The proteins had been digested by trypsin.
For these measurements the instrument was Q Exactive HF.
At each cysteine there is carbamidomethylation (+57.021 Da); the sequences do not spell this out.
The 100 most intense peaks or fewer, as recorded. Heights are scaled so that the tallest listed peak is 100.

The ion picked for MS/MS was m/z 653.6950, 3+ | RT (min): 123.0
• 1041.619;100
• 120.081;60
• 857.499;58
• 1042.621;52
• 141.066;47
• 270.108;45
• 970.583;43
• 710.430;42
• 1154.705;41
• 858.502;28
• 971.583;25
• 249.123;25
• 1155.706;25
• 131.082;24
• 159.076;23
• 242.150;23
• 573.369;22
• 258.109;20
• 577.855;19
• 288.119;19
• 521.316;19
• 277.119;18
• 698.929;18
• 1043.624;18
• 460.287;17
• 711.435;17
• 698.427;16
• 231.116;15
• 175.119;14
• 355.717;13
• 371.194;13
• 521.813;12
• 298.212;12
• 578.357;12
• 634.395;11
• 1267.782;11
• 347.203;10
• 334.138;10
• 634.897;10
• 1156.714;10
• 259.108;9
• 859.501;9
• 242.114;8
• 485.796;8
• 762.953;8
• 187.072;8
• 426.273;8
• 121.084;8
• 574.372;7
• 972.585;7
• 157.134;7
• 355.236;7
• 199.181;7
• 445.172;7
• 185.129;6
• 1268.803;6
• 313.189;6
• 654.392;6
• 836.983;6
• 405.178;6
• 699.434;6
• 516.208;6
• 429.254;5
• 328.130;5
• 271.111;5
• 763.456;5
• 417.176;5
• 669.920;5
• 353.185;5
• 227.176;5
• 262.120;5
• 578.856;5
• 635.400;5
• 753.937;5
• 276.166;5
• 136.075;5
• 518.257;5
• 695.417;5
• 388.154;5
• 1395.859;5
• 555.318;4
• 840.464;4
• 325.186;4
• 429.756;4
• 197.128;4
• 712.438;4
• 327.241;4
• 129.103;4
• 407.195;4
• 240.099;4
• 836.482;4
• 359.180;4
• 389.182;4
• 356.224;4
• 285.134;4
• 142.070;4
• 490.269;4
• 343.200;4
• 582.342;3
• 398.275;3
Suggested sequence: GTEFEGALIALFHLLATR, near certain
PTMs: none
Precursor error: +0.3 ppm
Bond coverage: 16 of 17
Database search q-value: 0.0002
Precursor neutral mass: 1958.063 Da
Fragment annotation: immonium F = 120.081, immonium F isotope = 121.084, a2 = 131.082, b2-H2O = 141.066, b2-H2O isotope = 142.070, internal-AL-CO = 157.134, b2 = 159.076, y1 = 175.119, internal-AL = 185.129, internal-EG = 187.072, internal-LI-CO = 199.181, internal-LI = 227.176, internal-EGA-H2O = 240.099, internal-GAL = 242.150, internal-EF-CO = 249.123, internal-EGA = 258.109, internal-EF-H2O = 259.108, b3-H2O = 270.108, b3-H2O isotope = 271.111, y2 = 276.166, internal-EF = 277.119, internal-FH = 285.134, b3 = 288.119, internal-ALI = 298.212, internal-FEG = 334.138, y3 = 347.203, internal-GALI = 355.236, y6 2+ = 355.717, internal-EGAL = 371.194, internal-FEGA = 405.178, b4-H2O = 417.176, y7 2+ = 429.254, y7 2+ isotope = 429.756, y4 = 460.287, y8 2+ = 485.796, y9 2+ = 521.316, y9 2+ isotope = 521.813, y5 = 573.369, y5 isotope = 574.372, y10 2+ = 577.855, y10 2+ isotope = 578.357, y10 2+ 2nd isotope = 578.856, y11 2+ = 634.395, y11 2+ isotope = 634.897, y11 2+ 2nd isotope = 635.400, y12 2+ = 669.920, y13 2+ = 698.427, y13 2+ isotope = 698.929, y13 2+ 2nd isotope = 699.434, y6 = 710.430, y6 isotope = 711.435, y6 2nd isotope = 712.438, y14-H2O 2+ = 753.937, y14 2+ = 762.953, y14 2+ isotope = 763.456, y15 2+ = 836.482, y15 2+ isotope = 836.983, y7 = 857.499, y7 isotope = 858.502, y7 2nd isotope = 859.501, y8 = 970.583, y8 isotope = 971.583, y8 2nd isotope = 972.585, y9 = 1041.619, y9 isotope = 1042.621, y9 2nd isotope = 1043.624, y10 = 1154.705, y10 isotope = 1155.706, y10 2nd isotope = 1156.714, y11 = 1267.782, y13 = 1395.859